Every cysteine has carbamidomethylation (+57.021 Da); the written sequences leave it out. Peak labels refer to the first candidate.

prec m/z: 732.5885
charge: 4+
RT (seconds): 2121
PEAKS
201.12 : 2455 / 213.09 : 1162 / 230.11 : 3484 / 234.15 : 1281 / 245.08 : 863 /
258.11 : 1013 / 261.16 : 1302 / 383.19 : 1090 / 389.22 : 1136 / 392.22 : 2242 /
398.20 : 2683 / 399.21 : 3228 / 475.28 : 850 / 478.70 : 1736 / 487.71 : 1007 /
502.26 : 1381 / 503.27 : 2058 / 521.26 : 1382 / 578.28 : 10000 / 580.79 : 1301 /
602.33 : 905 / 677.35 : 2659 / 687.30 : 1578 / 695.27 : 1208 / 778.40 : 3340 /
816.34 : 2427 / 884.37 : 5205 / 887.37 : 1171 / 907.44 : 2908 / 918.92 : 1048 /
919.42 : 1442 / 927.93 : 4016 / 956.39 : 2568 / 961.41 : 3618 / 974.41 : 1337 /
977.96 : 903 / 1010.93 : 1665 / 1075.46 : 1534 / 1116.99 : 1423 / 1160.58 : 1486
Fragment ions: y2 +SK (234.15); y4 +SA (392.22); y5 +E (521.26); y6 +G (578.28); y7 +V (677.35); y8 +T (778.40); y9 +E (907.44); y12 +PGV (1160.58); y12^2 (580.79); y19^2 (927.93); b7 (687.30); b8 +E (816.34); b9 +A (887.37); b10 +S (974.41); b10^2 (487.71); b18^2 (884.37); b20^2 +PG (961.41); b21^2 +V (1010.93); b22^2 +E (1075.46); y19-18^2 (918.92); y19-17^2 (919.42); b10-18 (956.39); b10-18^2 (478.70); b23-18^2 (1116.99); int(TV) (201.12); int(QE-28) (230.11); int(DE) (245.08); int(QE) (258.11); int(EPGV) (383.19)
Candidate peptides:
* KDEGEGAEASVGAGDHQEPGVETVGESASK, probability 0.90
Modified residues: none
Calculated mass: 2926.3064 Da
Precursor mass error: +6.3 ppm
Taxon: Mus musculus
Neutral mass: 2926.325 Da
Order taken from the database: K1-A7, G12-E18, P19-G20, S27-A28, S29-K30

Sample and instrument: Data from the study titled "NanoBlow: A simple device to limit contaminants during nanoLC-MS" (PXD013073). Species sampled: Mus musculus. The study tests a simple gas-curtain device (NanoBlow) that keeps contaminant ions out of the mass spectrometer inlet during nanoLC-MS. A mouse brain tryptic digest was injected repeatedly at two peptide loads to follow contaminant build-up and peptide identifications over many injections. Sample details: material: brain tryptic digest; dose: 100 ng peptide injected. The proteins were cleaved with trypsin. For these measurements the instrument was Q Exactive and fragmentation was done by HCD.